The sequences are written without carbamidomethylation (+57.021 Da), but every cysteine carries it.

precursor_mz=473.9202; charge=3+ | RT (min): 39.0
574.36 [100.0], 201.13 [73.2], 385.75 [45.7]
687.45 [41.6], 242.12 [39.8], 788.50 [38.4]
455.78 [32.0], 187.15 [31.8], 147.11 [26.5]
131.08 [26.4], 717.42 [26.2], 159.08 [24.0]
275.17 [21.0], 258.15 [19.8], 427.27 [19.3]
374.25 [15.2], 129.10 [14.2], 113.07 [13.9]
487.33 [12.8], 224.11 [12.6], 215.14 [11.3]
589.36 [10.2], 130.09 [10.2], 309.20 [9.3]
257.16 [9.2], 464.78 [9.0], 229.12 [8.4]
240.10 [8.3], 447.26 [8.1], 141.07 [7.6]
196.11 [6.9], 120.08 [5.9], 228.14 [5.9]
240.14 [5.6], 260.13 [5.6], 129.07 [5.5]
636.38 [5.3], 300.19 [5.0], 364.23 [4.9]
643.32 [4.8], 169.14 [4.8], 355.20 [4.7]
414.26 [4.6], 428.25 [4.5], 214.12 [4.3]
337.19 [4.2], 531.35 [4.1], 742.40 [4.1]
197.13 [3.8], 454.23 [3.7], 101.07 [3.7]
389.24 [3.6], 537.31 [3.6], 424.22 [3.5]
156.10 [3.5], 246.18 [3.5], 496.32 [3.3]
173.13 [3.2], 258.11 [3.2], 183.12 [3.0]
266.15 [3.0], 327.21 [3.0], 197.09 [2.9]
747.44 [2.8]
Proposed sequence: TGSFTALVGHTGSGK
Certainty: 0.90
Could also be: none
Precursor error: +16.4 ppm
Intensity explained: 13%
Bonds covered: 4 of 14
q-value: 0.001
Residues the ladder does not order: T1-G2, S3-L7, G9-G14
Annotated peaks: 120.08 = imm. F; 130.09 = y_1-NH3; 131.08 = a_2; 141.07 = b_2-H2O; 147.11 = y_1; 159.08 = b_2; 643.32 = y_7; 742.40 = y_8

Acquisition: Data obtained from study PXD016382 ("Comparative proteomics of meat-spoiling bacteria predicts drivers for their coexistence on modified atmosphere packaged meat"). Experimental condition: material: bacterial cells; medium: meat simulation medium; time: exponential growth phase. Digested with trypsin. MS instrument: Q Exactive HF-X | fragmentation: HCD.